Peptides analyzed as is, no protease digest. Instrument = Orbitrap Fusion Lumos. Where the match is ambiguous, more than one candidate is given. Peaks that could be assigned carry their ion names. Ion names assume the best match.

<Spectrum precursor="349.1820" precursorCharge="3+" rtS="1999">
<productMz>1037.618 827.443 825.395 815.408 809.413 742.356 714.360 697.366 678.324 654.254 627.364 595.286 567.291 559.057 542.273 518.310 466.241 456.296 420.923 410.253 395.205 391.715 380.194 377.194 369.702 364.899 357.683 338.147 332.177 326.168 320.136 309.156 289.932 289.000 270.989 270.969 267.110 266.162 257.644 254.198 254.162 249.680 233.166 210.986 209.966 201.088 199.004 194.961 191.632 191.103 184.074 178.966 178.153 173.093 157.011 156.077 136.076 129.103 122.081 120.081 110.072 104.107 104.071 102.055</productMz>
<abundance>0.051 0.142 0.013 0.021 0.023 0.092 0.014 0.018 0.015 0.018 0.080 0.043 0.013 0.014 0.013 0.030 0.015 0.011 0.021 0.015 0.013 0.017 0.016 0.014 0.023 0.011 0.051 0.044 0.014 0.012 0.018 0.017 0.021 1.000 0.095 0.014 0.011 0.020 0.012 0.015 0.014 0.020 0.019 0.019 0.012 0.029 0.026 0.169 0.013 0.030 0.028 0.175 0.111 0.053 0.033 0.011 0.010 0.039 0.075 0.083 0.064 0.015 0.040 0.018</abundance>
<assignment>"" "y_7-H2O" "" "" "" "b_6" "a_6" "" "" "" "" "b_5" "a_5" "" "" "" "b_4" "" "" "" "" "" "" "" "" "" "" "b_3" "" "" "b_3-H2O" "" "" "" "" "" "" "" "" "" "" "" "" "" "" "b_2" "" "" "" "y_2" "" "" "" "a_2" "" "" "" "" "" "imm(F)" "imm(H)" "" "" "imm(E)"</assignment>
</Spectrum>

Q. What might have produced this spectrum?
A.
1. AEHKEFITA, 99%

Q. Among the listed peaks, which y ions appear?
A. y2.

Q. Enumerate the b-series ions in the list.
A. b2, b3, b4, b5 and b6.

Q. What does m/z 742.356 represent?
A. The m/z 742.356 peak is b_6, meaning the first 6 residues (AEHKEF), charge 1+.